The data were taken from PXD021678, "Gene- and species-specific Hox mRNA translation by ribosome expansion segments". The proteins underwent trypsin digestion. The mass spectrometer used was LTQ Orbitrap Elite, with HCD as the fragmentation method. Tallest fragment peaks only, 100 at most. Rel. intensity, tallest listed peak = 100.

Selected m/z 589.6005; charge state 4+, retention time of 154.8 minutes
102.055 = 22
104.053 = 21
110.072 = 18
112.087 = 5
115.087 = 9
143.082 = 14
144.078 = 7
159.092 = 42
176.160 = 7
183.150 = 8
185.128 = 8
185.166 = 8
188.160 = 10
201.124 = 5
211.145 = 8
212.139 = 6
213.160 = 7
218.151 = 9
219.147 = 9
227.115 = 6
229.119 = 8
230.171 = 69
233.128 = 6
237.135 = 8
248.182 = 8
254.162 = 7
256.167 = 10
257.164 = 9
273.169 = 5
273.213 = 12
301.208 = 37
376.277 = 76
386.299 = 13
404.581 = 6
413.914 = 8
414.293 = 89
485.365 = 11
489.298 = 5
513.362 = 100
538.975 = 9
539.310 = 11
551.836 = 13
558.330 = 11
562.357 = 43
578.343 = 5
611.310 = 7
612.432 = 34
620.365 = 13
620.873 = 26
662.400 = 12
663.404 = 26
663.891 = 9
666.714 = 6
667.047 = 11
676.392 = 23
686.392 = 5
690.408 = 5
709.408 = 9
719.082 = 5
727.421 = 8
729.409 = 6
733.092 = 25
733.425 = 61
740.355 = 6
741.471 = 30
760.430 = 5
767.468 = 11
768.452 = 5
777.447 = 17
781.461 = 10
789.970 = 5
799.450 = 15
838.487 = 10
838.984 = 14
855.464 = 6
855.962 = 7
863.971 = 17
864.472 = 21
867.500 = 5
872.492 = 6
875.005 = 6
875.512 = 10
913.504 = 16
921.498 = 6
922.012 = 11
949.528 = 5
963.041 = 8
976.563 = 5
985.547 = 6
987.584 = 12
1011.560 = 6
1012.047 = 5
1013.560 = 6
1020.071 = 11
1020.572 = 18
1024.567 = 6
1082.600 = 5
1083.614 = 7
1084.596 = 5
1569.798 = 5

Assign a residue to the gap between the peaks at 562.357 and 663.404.
The match is threonine (T): gap 101.047, residue mass 101.048.

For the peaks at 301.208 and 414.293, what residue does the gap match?
Subtraction gives 113.085, which matches the residue mass of leucine or isoleucine (L/I) (113.084).

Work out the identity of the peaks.
102.06 = imm(E); 104.05 = imm(M); 112.09 = imm(R-NH3); 159.09 = imm(W); 183.15 = internal-PL-CO; 185.17 = internal-LV-CO; 201.12 = internal-VE-CO; 211.15 = internal-PL; 213.16 = internal-LV; 229.12 = internal-VE; 230.17 = tag ion; 254.16 = internal-RP; 273.17 = y2-NH3 2+; 273.21 = a1; 301.21 = b1; 376.28 = y1; 386.30 = a2; 414.29 = b2; 485.37 = a3; 513.36 = b3; 538.98 = y11 3+; 539.31 = y11 3+ M+1; 558.33 = b8 2+; 562.36 = y2; 578.34 = internal-PRPLN; 612.43 = b4; 620.87 = y8 2+; 663.40 = y3; 676.39 = b10-NH3 2+; 690.41 = y9-NH3 2+; 733.43 = b11 2+; 741.47 = b5; 777.45 = y4; 781.46 = b12-NH3 2+; 789.97 = b12 2+; 799.45 = y11-NH3 2+; 838.49 = b13-NH3 2+; 838.98 = b13-NH3 2+ M+1; 863.97 = y12-NH3 2+; 864.47 = y12-NH3 2+ M+1; 913.50 = y13-NH3 2+; 922.01 = y13 2+; 963.04 = y14-NH3 2+; 987.58 = y6

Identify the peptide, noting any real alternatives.
[TMT6plex]-ALVVEMSRPRPLNTWK[TMT6plex]
ID confidence: 0.99

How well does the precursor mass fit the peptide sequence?
Calculated m/z: 589.5988; error: +2.8 ppm.

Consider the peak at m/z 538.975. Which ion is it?
The peak at m/z 538.975 is y11 3+: the last 11 residues (MSRPRPLNTWK), charge 3+.

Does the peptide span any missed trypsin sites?
No missed cleavages.

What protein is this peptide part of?
RNA-binding protein 14 (Rbm14, Q8C2Q3), residues 65 to 80; number of other genes with the same peptide: 2.